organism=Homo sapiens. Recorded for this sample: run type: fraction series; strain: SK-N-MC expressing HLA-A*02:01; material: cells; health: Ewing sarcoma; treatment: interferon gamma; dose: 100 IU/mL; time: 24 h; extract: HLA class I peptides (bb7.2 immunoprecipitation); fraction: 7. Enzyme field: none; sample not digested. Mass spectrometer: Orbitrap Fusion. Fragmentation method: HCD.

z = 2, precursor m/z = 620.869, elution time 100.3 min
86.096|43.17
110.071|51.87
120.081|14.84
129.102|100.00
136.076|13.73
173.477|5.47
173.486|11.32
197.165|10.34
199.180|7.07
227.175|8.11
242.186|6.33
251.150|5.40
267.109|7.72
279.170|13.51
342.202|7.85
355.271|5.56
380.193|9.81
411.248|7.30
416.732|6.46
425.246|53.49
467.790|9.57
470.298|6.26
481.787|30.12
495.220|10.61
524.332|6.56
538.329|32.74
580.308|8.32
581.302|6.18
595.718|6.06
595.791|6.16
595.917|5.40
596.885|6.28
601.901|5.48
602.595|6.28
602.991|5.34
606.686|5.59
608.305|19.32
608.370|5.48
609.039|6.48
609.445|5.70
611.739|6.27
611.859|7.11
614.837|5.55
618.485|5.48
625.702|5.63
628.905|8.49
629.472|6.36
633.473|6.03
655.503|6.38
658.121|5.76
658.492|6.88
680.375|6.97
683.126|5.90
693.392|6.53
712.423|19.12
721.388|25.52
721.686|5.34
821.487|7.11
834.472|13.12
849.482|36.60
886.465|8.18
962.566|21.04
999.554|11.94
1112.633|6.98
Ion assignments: 86.096 = L/I immonium; 110.071 = H immonium; 120.081 = F immonium; 199.180 = LI-CO internal; 227.175 = LI internal; 242.186 = b(2); 251.150 = HL internal; 267.109 = EH internal; 279.170 = y(2); 342.202 = LID internal; 355.271 = b(3); 380.193 = LEH internal; 416.732 = b(7)-NH3(2+); 425.246 = b(7)(2+); 470.298 = b(4); 481.787 = b(8)(2+); 495.220 = DLEH internal; 538.329 = b(9)(2+); 611.859 = parent-H2O(2+); 712.423 = b(6); 821.487 = a(7); 849.482 = b(7); 886.465 = y(7); 962.566 = b(8); 999.554 = y(8); 1112.633 = y(9)
Best candidate: KLIDLEHLLF
Assignment confidence: near certain
Calculated monoisotopic mass: 1239.7227 Da
Share of listed intensity explained: 53%
Backbone bonds with an ion: 8 of 9
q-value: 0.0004
Source protein: E3 ubiquitin-protein ligase RNF168 (RNF168, Q8IYW5)
Protein positions: 428-437
Neutral mass: 1239.723 Da